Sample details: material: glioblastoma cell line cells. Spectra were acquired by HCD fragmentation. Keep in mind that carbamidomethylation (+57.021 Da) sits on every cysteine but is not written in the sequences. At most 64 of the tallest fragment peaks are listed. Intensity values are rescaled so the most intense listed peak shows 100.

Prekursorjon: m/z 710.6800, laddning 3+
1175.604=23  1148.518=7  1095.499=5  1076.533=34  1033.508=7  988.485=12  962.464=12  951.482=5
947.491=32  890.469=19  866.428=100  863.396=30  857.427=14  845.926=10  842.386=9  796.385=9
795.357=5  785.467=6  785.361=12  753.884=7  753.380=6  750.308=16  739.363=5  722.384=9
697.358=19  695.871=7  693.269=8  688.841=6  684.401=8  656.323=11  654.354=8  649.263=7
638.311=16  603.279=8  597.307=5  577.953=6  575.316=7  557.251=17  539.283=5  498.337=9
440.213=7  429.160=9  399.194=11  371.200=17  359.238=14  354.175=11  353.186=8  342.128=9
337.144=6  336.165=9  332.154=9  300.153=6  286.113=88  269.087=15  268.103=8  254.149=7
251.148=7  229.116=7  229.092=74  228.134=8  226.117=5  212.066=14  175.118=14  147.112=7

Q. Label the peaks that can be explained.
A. 866.428 is y16 2+, 286.113 is b3, 229.092 is b2, 1076.533 is y10, 947.491 is y9, 1175.604 is y11, 890.469 is y8, 557.251 is PEDSK internal, 371.200 is a4, 269.087 is b3-NH3, 175.118 is y1, 212.066 is b2-NH3, 857.427 is y16-H2O 2+, 359.238 is y3, 656.323 is PEDSKV internal, 399.194 is b4, 429.160 is PEDS internal, 722.384 is y6, 342.128 is PED internal, 268.103 is b3-H2O, 603.279 is PAFTDA internal, 695.871 is y13 2+, 575.316 is y5, 753.884 is y14 2+ 13C, 229.116 is VE internal, 753.380 is y14 2+, 300.153 is DAI internal, 951.482 is y18 2+, 226.117 is GPA internal

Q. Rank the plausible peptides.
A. NNGIPEDSKVEGPAFTDAIR
Probability correct: 90%

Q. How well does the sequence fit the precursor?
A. The deviation from the calculated m/z of 710.6869 is -9.7 ppm.

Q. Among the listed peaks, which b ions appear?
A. b2, b3 and b4.

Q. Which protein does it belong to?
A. Protein Niban 2 (NIBAN2, Q96TA1), residues 195 to 214.

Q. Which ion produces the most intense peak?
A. It is y16 2+ at m/z 866.428: the last 16 residues (PEDSKVEGPAFTDAIR), charge 2+.